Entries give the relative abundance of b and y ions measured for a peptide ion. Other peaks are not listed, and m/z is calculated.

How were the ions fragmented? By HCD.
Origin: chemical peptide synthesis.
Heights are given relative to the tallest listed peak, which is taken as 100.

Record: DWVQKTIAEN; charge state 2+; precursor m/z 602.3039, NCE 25
    133.06 [60] y1
    262.10 [14] y2
    302.11 [100] b2
    333.14 [15] y3
    401.18 [25] b3
    446.22 [3] y4
    451.75 [14] y8++
    471.76 [3] b8++
    529.24 [6] b4
    536.28 [5] b9++
    544.79 [2] y9++
    547.27 [5] y5
    657.34 [4] b5
    675.37 [22] y6
    758.38 [7] b6
    803.43 [52] y7
    871.47 [12] b7
    902.49 [57] y8
    942.50 [18] b8
    1071.55 [17] b9

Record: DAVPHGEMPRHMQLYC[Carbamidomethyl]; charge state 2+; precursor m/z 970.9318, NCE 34
    179.05 [83] y1
    187.07 [86] b2
    286.14 [34] b3
    342.11 [47] y2
    383.19 [14] b4
    520.25 [17] b5
    552.76 [36] y8++
    614.29 [22] b11++
    711.31 [14] y11++
    743.84 [32] b13++
    779.84 [56] y12++
    800.38 [12] b14++
    828.37 [100] y13++
    837.36 [10] b8
    1104.51 [61] y8
    1227.57 [10] b11
    1235.55 [17] y9
    1364.59 [12] y10
    1421.61 [53] y11
    1558.67 [12] y12

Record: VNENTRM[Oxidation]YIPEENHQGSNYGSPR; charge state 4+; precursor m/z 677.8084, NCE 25
    214.12 [4] b2
    343.16 [1] b3
    416.23 [2] y4
    431.20 [3] b7++
    512.73 [12] b8++
    524.57 [16] y14+++
    569.27 [10] b9++
    673.30 [3] y12++
    737.82 [2] y13++
    751.34 [1] y19+++
    786.35 [100] y14++
    789.36 [4] y20+++
    832.37 [12] y21+++
    837.38 [3] y8
    842.89 [2] y15++
    861.39 [2] b7
    870.39 [14] y22+++
    924.42 [2] y16++
    965.44 [2] y9
    1024.45 [6] b8
    1137.54 [5] b9

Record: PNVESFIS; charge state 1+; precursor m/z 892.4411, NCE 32
    212.10 [100] b2
    311.17 [75] b3
    440.21 [52] b4
    527.25 [24] b5
    674.31 [21] b6

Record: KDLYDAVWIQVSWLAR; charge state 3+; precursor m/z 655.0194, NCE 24
    175.12 [9] y1
    246.16 [11] y2
    359.24 [17] y3
    366.21 [3] y6++
    430.24 [9] y7++
    486.78 [6] y8++
    496.25 [23] b8++
    545.32 [31] y4
    552.79 [17] b9++
    579.82 [9] y9++
    616.82 [17] b10++
    632.35 [100] y5
    666.35 [11] b11++
    706.34 [14] b6
    709.87 [3] b12++
    731.42 [71] y6
    805.41 [60] b7
    859.48 [69] y7
    972.56 [14] y8
    991.49 [69] b8
    1104.57 [17] b9
    1158.64 [3] y9
    1232.63 [17] b10

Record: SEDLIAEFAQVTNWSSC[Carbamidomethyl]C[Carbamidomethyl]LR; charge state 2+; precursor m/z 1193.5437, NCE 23
    175.12 [16] y1
    288.20 [3] y2
    332.11 [3] b3
    445.19 [19] b4
    448.23 [12] y3
    558.28 [26] b5
    608.26 [13] y4
    629.31 [15] b6
    695.30 [35] y5
    758.36 [28] b7
    782.33 [68] y6
    905.43 [28] b8
    914.91 [5] y15++
    968.41 [36] y7
    971.45 [12] y16++
    976.46 [35] b9
    1082.45 [47] y8
    1104.52 [33] b10
    1183.50 [100] y9
    1203.59 [61] b11
    1282.57 [44] y10
    1304.64 [20] b12
    1410.63 [40] y11
    1418.68 [5] b13
    1481.66 [30] y12
    1604.76 [6] b14
    1628.73 [18] y13
    1691.79 [5] b15
    1828.81 [4] y15

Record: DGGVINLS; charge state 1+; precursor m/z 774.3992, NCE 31
    173.06 [2] b2
    219.13 [6] y2
    230.08 [66] b3
    329.15 [100] b4
    333.18 [5] y3
    442.23 [17] b5
    446.26 [3] y4
    556.27 [11] b6
    669.36 [19] b7

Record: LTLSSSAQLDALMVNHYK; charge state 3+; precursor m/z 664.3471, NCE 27
    147.11 [10] y1
    215.14 [59] b2
    447.24 [6] y3
    561.28 [22] y4
    660.35 [27] y5
    745.38 [20] y13++
    788.41 [8] b8
    788.89 [37] y14++
    791.39 [35] y6
    832.41 [90] y15++
    888.95 [100] y16++
    904.47 [20] y7
    939.47 [29] y17++
    975.51 [8] y8
    1090.54 [29] y9
    1203.62 [18] y10

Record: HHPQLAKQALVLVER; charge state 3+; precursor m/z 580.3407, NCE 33
    175.12 [34] y1
    250.62 [4] b4++
    275.13 [100] b2
    304.16 [5] y2
    307.16 [5] b5++
    403.23 [13] y3
    470.76 [10] b8++
    500.24 [10] b4
    506.28 [7] b9++
    516.31 [40] y4
    528.33 [6] y9++
    613.32 [25] b5
    615.38 [45] y5
    684.36 [19] b6
    728.47 [51] y6
    732.95 [77] y13++
    799.50 [52] y7
    812.45 [11] b7
    927.56 [41] y8
    1055.66 [15] y9
    1239.78 [8] y11

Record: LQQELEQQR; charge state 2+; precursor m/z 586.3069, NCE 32
    175.12 [13] y1
    242.15 [37] b2
    303.18 [8] y2
    337.19 [2] y5++
    370.21 [7] b3
    431.24 [20] y3
    465.74 [2] y7++
    499.25 [6] b4
    529.76 [4] y8++
    560.28 [33] y4
    673.36 [31] y5
    802.41 [37] y6
    930.46 [100] y7
    1058.52 [2] y8

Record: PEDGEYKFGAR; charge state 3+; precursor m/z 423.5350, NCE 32
    175.12 [15] y1
    225.63 [2] y4++
    227.10 [13] b2
    246.16 [3] y2
    289.67 [5] y5++
    303.18 [37] y3
    342.13 [14] b3
    371.21 [8] y6++
    399.15 [6] b4
    450.25 [100] y4
    464.24 [13] y8++
    521.75 [12] y9++
    528.19 [12] b5
    578.34 [25] y5
    586.27 [8] y10++
    691.26 [2] b6
    741.40 [14] y6
    870.45 [1] y7
    927.47 [4] y8